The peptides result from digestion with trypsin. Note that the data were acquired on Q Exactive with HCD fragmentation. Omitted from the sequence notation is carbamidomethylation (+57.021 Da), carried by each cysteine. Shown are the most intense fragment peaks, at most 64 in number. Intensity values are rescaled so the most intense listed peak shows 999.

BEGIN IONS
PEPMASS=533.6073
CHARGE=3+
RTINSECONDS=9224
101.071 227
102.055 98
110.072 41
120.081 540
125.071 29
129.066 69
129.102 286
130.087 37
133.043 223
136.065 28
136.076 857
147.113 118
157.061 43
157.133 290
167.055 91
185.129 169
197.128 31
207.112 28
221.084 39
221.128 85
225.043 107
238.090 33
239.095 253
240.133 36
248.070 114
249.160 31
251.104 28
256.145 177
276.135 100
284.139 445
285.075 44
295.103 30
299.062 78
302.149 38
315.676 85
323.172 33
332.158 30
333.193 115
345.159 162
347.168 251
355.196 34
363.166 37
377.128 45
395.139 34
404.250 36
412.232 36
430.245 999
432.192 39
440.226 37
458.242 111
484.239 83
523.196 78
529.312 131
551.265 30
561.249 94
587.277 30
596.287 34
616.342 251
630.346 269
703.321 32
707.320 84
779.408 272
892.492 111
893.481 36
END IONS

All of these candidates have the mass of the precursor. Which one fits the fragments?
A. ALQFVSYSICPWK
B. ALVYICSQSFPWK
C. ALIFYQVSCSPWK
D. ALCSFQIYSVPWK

D fits best. Matched b and y fragment ions: 4 for A, 5 for B, 4 for C and 11 for D.

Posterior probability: 99%
Explained peaks: 101.071 is imm Q; 120.081 is imm F; 129.102 is y1-H2O; 130.087 is y1-NH3; 133.043 is imm C(cam); 136.076 is imm Y; 147.113 is y1; 157.133 is a2; 185.129 is b2; 197.128 is int(VP); 207.112 is y3-NH3²⁺; 248.070 is int(CS); 251.104 is int(YS); 256.145 is int(PW-CO); 276.135 is int(FQ); 284.139 is int(PW); 333.193 is y2; 345.159 is b3; 363.166 is int(SFQ); 377.128 is int(CSF-H2O); 395.139 is int(CSF); 412.232 is y3-H2O; 430.245 is y3; 432.192 is b4; 523.196 is int(CSFQ); 529.312 is y4; 561.249 is b5-H2O; 616.342 is y5; 707.320 is b6; 779.408 is y6; 892.492 is y7